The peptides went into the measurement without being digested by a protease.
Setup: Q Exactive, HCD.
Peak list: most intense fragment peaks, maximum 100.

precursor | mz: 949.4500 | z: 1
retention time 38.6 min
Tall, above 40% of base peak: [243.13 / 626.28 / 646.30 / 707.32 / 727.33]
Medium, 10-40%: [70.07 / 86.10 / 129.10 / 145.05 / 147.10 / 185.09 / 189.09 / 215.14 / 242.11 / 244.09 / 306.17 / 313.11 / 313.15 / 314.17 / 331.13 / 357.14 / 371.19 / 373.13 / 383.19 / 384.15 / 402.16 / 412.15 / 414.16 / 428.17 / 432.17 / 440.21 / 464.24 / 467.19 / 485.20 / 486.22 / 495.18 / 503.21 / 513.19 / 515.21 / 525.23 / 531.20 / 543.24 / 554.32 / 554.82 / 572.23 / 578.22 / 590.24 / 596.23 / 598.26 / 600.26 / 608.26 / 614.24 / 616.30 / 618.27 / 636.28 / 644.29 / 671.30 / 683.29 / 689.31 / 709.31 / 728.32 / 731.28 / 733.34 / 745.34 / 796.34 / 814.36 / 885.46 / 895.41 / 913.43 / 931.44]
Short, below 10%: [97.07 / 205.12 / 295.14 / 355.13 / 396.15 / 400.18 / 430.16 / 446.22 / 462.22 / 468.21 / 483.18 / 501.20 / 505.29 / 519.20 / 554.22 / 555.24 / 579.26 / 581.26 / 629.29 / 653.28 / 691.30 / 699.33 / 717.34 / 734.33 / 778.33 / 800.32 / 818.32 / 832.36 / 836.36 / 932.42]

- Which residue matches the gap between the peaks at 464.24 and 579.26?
  The distance between the peaks is 115.02, which fits the residue mass of aspartate (D), 115.03.

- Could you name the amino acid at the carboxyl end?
  Valine, i.e. V.

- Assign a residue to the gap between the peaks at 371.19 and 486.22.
  A difference of 115.03 is observed; it matches aspartate (D), residue mass 115.03.

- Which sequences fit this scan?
  IEAGDGTTSV, 99%

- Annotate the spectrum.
  707.32,y8
243.13,b2
626.28,b7-H2O
727.33,b8-H2O
486.22,b5
931.44,precursor-H2O
543.24,b6
86.10,Imm-L/I
636.28,y7
644.29,b7
814.36,b9-H2O
689.31,y8-H2O
745.34,b8
616.30,a7
215.14,a2
306.17,y3
373.13,EAGD internal
314.17,b3
371.19,b4
464.24,y5
618.27,y7-H2O
331.13,GDGT internal
244.09,AGD internal
525.23,b6-H2O
205.12,y2
932.42,precursor-NH3
579.26,y6
468.21,b5-H2O
717.34,a8
836.36,y9
446.22,y5-H2O

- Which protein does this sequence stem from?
  T-complex protein 1 subunit delta (CCT4, P50991), residues 100 to 109.

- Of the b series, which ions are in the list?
  b2, b3, b4, b5, b6, b7 and b8.

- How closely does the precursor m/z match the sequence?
  Theoretical m/z 949.4473; mass error +2.9 ppm.